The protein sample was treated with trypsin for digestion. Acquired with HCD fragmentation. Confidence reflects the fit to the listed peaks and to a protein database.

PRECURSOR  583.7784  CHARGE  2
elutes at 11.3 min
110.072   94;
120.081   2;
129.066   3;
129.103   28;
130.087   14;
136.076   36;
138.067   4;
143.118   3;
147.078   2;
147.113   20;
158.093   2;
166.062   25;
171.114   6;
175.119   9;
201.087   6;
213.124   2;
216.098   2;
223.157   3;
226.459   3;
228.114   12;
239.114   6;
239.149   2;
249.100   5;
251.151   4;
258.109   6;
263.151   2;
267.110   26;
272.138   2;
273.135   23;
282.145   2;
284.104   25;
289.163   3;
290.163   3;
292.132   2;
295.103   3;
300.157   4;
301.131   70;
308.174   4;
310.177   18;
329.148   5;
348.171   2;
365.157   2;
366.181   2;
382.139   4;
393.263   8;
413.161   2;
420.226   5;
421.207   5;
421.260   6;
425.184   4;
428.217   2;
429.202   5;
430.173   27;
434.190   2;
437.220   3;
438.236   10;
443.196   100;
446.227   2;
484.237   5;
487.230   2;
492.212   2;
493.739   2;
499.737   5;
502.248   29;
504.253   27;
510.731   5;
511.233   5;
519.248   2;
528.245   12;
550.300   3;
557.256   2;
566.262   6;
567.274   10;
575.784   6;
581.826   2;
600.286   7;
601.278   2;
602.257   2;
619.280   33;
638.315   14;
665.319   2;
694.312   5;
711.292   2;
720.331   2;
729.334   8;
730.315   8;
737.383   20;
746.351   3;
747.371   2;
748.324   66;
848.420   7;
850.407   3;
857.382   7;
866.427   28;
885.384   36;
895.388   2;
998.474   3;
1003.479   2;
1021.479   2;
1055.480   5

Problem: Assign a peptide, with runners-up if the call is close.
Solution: YHEVAEQYK
Match probability: 99%

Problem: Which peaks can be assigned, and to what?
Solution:
y1	147.113
y2	310.177
y3	438.236
y4	567.274
y5	638.315
y6	737.383
y7	866.427
y8	1003.479
y8^2	502.248
b2	301.131
b3	430.173
b5	600.286
b7	857.382
b8^2	510.731
y1-H2O	129.103
y1-NH3	130.087
y3-H2O	420.226
y3-NH3	421.207
y7-H2O	848.420
y8-NH3^2	493.739
b4-H2O	511.233
a2	273.135
internal VA-CO	143.118
internal VA	171.114
internal AE	201.087
internal HE-CO	239.114
internal HE-H2O	249.100
internal EQ	258.109
internal HE	267.110
internal EVA-H2O	282.145
internal QY	292.132
internal EVA	300.157
internal AEQ	329.148
internal HEV	366.181
internal VAEQ	428.217
internal EVAE	429.202
internal AEQY	492.212
imm H	110.072
imm Y	136.076

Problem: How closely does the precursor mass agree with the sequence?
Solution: By calculation the m/z is 583.7775, which means an error of +1.6 ppm.